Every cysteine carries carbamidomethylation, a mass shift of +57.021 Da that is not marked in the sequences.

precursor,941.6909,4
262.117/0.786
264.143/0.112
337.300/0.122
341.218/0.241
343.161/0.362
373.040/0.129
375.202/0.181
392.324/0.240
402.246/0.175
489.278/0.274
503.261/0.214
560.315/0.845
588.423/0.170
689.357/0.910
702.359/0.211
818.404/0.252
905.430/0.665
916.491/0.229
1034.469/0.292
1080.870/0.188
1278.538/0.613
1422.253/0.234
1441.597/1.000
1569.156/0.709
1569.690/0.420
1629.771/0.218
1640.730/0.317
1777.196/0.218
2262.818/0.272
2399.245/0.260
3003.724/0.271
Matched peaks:
y3: 402.25
y4: 489.28
y5: 560.32
y6: 689.36
y7: 818.40
y8: 905.43
y9: 1034.47
y11: 1278.54
y12: 1441.60
y13: 1569.69
y14: 1640.73
b2: 262.12
b3: 375.20
b4: 503.26
b6: 702.36
b8: 916.49
int(DNL): 343.16
Matches: {"FNLQAQLTSLQMDYDNLQAKYDEESEEASNLR": "99%"}
PTMs: none
Formula: C160H247N43O60S
Theoretical neutral mass: 3762.7319 Da
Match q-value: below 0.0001
Observed mass: 3762.734 Da

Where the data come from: The origin of the sample is Schistosoma mansoni. Sample conditions: material: esophageal fragment; time: adult, 45 days after mouse infection. The digestion used trypsin.